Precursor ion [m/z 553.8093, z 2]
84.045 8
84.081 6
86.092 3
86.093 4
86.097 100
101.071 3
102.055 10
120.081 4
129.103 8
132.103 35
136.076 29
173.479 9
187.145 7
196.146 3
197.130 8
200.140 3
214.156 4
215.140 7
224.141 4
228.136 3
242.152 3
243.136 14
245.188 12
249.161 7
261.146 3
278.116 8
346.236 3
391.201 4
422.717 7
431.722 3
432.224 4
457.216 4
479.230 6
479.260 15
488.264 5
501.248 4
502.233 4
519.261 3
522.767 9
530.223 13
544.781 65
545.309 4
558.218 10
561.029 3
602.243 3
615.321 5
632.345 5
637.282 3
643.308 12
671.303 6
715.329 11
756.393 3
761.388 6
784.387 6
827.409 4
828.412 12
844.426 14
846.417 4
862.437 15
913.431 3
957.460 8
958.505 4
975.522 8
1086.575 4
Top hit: QLYNLETLL - very high
Mods: none
Monoisotopic mass: 1105.6019 Da
Mass error: +1.9 ppm
Share of listed intensity explained: 54%
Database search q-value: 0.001
Protein's organism: Homo sapiens
Observed mass: 1105.604 Da
Labelled peaks: 132.10: y1, 245.19: y2, 346.24: y3, 242.15: b2, 519.26: b4, 632.35: b5, 761.39: b6, 862.44: b7, 975.52: b8, 224.14: b2-H2O, 501.25: b4-H2O, 502.23: b4-NH3, 615.32: b5-NH3, 844.43: b7-H2O, 101.07: a1, 214.16: a2, 187.15: int. TL-CO, 197.13: int. TL-H2O, 200.14: int. NL-CO, 215.14: int. TL, 228.14: int. NL, 243.14: int. LE, 278.12: int. YN, 391.20: int. LYN, 84.05: immonium E-H2O, 86.10: immonium L/I, 102.06: immonium E, 136.08: immonium Y

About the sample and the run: The specimen is from Homo sapiens. The sample: run type: fraction series; strain: SK-N-MC expressing HLA-A*02:01; material: cells; health: Ewing sarcoma; treatment: interferon gamma; dose: 100 IU/mL; time: 24 h; extract: HLA class I peptides (bb7.2 immunoprecipitation); fraction: 8. No enzymatic digestion preceded the measurement of these peptides. Instrument used: Orbitrap Fusion. Fragmentation used: HCD.